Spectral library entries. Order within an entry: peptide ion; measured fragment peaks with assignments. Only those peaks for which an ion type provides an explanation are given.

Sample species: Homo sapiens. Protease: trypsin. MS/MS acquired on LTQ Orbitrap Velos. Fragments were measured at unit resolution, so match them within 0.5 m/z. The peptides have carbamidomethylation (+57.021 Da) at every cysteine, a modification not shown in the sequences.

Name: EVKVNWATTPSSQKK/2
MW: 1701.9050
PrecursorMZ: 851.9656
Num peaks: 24
438.2 118 b4-H2O
456.3 109 b4
656.3 38 y6-H2O
674.2 377 y6
675.2 53 y6 iso1
737.9 162 y13++
756.3 58 b6
775.4 58 y7
787.7 273 y14++
809.3 80 b7-H2O
842.9 999 p-H2O++
876.3 169 y8
877.4 55 y8 iso1
929.3 43 y9-H2O
947.5 251 y9
948.5 43 y9 iso1
1029.3 106 b9
1115.6 48 y10-H2O
1133.5 173 y10
1134.6 103 y10 iso1
1247.4 373 y11
1248.5 105 y11 iso1
1346.5 166 y12
1411.4 52 b13-NH3
ID confidence: 99%

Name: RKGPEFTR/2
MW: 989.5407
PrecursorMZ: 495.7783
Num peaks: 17
157.0 178 y1-H2O
175.1 334 y1
268.2 237 b2-NH3
417.7 193 y7++
423.3 986 y3
424.3 176 y3 iso1
540.2 98 a5
568.3 999 b5
569.3 248 b5 iso1
649.4 193 y5
706.3 819 y6
707.4 288 y6 iso1
715.3 213 b6
798.4 328 b7-H2O
816.3 367 b7
834.5 751 y7
835.4 233 y7 iso1
ID confidence: 99%